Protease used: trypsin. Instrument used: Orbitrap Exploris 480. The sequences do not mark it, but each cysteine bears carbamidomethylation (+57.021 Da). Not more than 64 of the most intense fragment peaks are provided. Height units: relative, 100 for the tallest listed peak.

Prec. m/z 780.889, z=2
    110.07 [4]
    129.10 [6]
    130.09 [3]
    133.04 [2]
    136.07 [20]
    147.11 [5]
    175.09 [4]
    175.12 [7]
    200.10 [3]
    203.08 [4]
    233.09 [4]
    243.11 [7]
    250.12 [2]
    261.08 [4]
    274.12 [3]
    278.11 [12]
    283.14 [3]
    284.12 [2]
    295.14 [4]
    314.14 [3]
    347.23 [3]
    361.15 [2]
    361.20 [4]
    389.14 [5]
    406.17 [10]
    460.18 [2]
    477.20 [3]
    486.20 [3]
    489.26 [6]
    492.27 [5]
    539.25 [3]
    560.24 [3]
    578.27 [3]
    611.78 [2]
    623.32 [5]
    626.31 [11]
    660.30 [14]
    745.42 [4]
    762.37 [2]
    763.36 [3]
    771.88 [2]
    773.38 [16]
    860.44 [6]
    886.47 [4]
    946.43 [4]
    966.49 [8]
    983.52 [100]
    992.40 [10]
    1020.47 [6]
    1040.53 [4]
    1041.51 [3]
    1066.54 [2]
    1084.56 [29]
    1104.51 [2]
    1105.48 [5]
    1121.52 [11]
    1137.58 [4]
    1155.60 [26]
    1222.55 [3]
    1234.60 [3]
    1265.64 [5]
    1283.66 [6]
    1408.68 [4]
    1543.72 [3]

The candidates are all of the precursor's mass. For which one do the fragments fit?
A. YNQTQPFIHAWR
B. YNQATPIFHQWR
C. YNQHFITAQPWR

YNQATPIFHQWR, candidate B. Matched b and y ions: 6 for A, 14 for B and 6 for C.

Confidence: 99%
Peak labels:
mz,ion
983.52,y7
1084.56,y8
1155.60,y9
136.07,imm Y
773.38,y5
278.11,b2
626.31,y4
406.17,b3
966.49,y7-17
243.11,int(NQ)
175.12,y1
489.26,y3
1283.66,y10
1265.64,y10-18
492.27,y7^2+
389.14,b3-17
886.47,y6
261.08,b2-17
110.07,imm H
1137.58,y9-18
361.20,y2
477.20,b4
200.10,int(QA)
314.14,int(NQA)
560.24,b5-18
250.12,a2
460.18,b4-17
771.88,p-18^2+